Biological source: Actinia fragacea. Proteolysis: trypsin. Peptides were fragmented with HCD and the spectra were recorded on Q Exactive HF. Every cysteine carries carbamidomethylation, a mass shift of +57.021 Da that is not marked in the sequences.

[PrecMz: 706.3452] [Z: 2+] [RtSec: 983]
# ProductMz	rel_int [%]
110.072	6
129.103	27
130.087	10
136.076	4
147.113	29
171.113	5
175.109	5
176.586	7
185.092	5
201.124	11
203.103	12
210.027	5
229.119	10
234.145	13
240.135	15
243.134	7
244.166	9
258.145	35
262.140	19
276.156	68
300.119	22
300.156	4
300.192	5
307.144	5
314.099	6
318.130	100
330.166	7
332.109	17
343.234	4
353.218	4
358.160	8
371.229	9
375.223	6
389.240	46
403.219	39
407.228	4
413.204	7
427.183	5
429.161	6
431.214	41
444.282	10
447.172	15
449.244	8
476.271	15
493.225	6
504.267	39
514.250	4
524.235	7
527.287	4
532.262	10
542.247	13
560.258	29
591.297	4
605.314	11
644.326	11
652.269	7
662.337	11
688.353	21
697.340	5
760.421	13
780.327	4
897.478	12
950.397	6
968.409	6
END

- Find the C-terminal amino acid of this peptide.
  K = lysine.

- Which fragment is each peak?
  110.07	Imm-H
129.10	y1-H2O
130.09	y1-NH3
147.11	y1
234.15	y2
444.28	y4
449.24	y9 2+
527.29	y11 2+
652.27	b7
697.34	prec-H2O 2+
760.42	y8
780.33	b9
897.48	y9
950.40	b11-H2O
968.41	b11

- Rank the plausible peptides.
  AGDDGVHGASTPLSK, probability 0.99

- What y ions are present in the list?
  y1, y2, y4, y8, y9 and y11.

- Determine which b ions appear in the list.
  b7, b9 and b11.